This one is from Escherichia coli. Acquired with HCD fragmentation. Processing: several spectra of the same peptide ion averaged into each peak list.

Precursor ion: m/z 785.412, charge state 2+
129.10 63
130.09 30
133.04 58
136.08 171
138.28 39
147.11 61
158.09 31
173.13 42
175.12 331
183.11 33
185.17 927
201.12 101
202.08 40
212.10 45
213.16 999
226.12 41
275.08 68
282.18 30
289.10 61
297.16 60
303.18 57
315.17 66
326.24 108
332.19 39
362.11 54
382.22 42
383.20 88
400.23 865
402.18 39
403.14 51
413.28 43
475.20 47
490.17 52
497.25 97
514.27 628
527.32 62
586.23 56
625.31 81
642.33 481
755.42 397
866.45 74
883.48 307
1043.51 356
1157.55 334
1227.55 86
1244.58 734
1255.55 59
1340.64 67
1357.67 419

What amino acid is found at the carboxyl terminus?
Arginine (R).

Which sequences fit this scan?
IVLSNC[+57.0215]QLQNPQR
Estimated confidence: 0.99
Competing matches: none

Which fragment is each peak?
213.16 is b2; 185.17 is a2; 400.23 is y3; 1244.58 is y10; 514.27 is y4; 642.33 is y5; 1357.67 is y11; 755.42 is y6; 1043.51 is y8; 1157.55 is y9; 175.12 is y1; 883.48 is y7; 326.24 is b3; 201.12 is LS internal; 497.25 is y4-NH3; 383.20 is y3-NH3; 1227.55 is y10-NH3; 625.31 is y5-NH3; 866.45 is y7-NH3; 275.08 is NC[+57.0215] internal; 1340.64 is y11-NH3; 315.17 is LSN internal; 527.32 is b5; 289.10 is C[+57.0215]Q internal; 297.16 is LSN-H2O internal; 133.04 is Imm-C(cam); 303.18 is y2; 362.11 is SNC[+57.0215] internal; 490.17 is SNC[+57.0215]Q internal; 403.14 is NC[+57.0215]Q internal; 475.20 is LSNC[+57.0215] internal; 212.10 is NP internal; 413.28 is b4; 173.13 is LS-CO internal; 382.22 is y3-H2O; 226.12 is PQ internal; 202.08 is SN internal; 402.18 is C[+57.0215]QL internal; 183.11 is LS-H2O internal; 158.09 is y1-NH3